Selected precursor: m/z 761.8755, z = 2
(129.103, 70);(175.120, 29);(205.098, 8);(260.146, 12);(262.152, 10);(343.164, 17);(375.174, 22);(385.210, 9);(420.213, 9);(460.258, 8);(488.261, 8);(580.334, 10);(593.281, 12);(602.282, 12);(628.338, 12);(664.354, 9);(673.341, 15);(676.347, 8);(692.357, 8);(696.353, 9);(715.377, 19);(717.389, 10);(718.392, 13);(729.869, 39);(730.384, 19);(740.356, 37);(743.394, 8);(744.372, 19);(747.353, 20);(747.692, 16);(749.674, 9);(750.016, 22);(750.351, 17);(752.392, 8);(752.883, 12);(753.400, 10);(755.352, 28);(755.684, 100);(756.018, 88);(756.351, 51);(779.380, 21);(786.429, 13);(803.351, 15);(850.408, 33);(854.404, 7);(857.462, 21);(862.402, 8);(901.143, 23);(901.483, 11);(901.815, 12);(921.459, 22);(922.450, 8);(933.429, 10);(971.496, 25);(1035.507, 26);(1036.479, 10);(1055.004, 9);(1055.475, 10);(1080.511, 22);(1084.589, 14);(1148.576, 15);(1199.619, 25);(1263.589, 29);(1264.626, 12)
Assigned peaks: 175.12 y1 +R, 593.28 y5, 692.36 y6 +V, 779.38 y7 +S, 850.41 y8 +A, 921.46 y9 +A, 1035.51 y10 +N, 1148.58 y11 +L, 1263.59 y12 +D, 696.35 y13++ +K, 260.15 b2 +MK, 375.17 b3 +D, 488.26 b4 +L, 673.34 b6 +NA, 744.37 b7 +A, 715.38 y7-CH4SO, 857.46 y9-CH4SO, 971.50 y10-CH4SO, 1084.59 y11-CH4SO, 1199.62 y12-CH4SO, 664.35 y13-CH4SO++, 752.88 parent-H2O++, 343.16 DLN internal
Possible identities: {"MKDLNAASVEAAM[Oxidation]R": 0.99}
Elemental formula: C61H107N19O22S2
Theoretical neutral mass: 1521.7279 Da
Precursor mass error: +5.6 ppm
Share of listed intensity explained: 34%
Bonds covered: 10 of 13
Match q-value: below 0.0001
Measured neutral mass: 1521.736 Da

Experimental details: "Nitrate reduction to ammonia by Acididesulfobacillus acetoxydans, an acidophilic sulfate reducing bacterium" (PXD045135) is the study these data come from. The sample analysed here came from Acididesulfobacillus acetoxydans. The digestion used trypsin. Acquisition: HCD on Orbitrap Exploris 480.